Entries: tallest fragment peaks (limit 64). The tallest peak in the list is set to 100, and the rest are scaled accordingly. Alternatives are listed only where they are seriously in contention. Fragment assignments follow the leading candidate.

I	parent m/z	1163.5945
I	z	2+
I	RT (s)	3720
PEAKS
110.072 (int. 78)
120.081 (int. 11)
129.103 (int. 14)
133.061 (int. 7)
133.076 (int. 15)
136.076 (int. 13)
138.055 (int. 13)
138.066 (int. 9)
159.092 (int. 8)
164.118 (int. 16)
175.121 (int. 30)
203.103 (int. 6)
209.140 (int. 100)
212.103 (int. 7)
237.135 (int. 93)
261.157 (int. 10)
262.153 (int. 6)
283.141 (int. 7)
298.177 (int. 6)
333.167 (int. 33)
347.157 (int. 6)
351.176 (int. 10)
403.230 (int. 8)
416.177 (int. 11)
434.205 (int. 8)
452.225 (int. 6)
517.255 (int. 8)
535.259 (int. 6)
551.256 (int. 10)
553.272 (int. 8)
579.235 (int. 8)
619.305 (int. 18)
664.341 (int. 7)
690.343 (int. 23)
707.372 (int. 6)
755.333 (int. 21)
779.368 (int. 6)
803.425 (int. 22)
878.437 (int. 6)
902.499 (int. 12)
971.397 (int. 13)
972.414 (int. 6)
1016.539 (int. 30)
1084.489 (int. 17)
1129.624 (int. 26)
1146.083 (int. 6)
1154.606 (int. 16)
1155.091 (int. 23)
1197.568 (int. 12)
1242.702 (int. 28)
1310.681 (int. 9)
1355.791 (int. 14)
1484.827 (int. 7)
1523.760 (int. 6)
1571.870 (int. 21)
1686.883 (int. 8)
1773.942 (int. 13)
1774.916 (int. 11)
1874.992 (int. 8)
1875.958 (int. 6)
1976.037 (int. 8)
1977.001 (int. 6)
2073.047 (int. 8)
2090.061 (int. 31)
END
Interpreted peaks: immonium H at 110.072, y1 at 175.121, TT internal at 203.103, a2 at 209.140, b2 at 237.135, b3-H2O at 333.167, b3 at 351.176, y3 at 403.230, b4 at 452.225, b5-H2O at 535.259, b5 at 553.272, y5 at 619.305, y6 at 690.343, b7 at 755.333, y7 at 803.425, y8 at 902.499, b9 at 971.397, y9 at 1016.539, b10 at 1084.489, y10 at 1129.624, prec-H2O++ at 1154.606, prec-NH3++ at 1155.091, b11 at 1197.568, y11 at 1242.702, b12 at 1310.681, y12 at 1355.791, y13 at 1484.827, b14 at 1523.760, y14 at 1571.870, y15 at 1686.883, y16 at 1773.942, y17 at 1874.992, y18 at 1976.037, y19-NH3 at 2073.047, y19 at 2090.061
Top candidate: HVNTTSDSEILLNVLASELDR
Chance of being right: 99%
Close rivals: none close
Theoretical neutral mass: 2325.1812 Da | Matched intensity: 75% | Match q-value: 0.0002

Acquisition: Digestion of the proteins employed trypsin. Acquisition: HCD on Q Exactive.